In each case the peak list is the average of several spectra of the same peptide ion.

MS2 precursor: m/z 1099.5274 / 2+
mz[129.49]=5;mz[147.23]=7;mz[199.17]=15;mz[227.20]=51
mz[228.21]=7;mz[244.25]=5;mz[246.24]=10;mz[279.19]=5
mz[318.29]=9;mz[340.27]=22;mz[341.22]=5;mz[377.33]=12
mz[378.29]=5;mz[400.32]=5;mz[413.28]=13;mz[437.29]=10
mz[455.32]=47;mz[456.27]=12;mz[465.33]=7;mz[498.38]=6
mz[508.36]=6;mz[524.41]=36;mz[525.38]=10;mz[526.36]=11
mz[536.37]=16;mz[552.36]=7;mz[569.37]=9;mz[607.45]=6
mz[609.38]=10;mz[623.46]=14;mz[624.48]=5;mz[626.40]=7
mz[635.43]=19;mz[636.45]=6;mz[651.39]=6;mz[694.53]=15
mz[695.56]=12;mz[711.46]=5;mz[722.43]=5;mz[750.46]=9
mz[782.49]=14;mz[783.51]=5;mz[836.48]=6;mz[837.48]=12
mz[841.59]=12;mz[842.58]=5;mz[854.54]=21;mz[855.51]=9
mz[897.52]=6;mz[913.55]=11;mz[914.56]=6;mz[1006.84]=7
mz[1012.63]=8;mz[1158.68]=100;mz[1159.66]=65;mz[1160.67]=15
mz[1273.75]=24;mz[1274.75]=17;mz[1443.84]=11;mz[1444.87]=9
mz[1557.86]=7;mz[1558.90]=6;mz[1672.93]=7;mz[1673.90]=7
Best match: DAPELDNGLDPGYFAVFMVK
Confidence: 99%
Modified residues: none | Calculated mass: 2197.0402 Da
Annotated peaks: 147.23 y1, 246.24 y2, 377.33 y3, 413.28 b4, 498.38 a5, 508.36 b5-H2O, 524.41 y4, 525.38 y4 isotope, 526.36 b5, 623.46 y5, 624.48 y5 isotope, 694.53 y6, 722.43 y13 2+, 841.59 y7, 842.58 y7 isotope, 897.52 a9, 1006.84 y18 2+, 1158.68 y10, 1159.66 y10 isotope, 1273.75 y11, 1274.75 y11 isotope, 1443.84 y13, 1444.87 y13 isotope, 1672.93 y15, 1673.90 y15 isotope

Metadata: Source organism: Zea mays. Fragmentation type: HCD. Fragment masses are of low resolution, good to about 0.5 m/z.